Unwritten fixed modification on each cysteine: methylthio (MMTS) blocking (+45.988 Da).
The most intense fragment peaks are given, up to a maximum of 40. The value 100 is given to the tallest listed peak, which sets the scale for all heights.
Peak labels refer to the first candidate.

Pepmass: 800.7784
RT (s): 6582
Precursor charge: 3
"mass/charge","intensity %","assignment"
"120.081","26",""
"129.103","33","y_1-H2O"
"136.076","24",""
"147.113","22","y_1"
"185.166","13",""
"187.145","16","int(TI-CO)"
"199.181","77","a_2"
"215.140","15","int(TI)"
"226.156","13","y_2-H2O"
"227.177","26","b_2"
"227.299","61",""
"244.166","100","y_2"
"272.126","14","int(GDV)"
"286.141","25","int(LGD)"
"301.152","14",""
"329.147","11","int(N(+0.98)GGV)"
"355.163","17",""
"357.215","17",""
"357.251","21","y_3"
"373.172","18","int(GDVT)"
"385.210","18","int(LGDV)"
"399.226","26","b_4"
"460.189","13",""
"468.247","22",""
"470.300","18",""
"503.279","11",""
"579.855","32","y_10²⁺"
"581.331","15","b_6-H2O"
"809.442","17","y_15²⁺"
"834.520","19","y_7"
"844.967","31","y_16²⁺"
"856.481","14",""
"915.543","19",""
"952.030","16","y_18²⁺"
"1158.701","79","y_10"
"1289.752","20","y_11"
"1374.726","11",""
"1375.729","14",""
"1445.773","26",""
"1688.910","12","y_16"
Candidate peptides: {"LLGDVTIAN(+0.98)GGVMPNIHNLLLPK": "strong"}
PTMs: deamidation on N9
Chemical formula: C108H182N28O31S
Calculated monoisotopic mass: 2399.3247 Da
Bonds covered: 11 of 22
Measured neutral mass: 2399.313 Da
Order not fixed by the main ion series: G3-D4, T6-I7, N9-V12, P14-I16, H17-L20

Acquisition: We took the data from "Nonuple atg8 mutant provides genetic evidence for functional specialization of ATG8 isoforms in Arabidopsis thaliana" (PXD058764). The sample was taken from Arabidopsis thaliana. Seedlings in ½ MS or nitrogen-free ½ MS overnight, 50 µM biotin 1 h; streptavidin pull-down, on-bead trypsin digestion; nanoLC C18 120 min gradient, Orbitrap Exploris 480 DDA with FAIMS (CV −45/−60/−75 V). Peptides were produced with trypsin as the protease. Mass spectrometer Orbitrap Exploris 480, fragmentation HCD.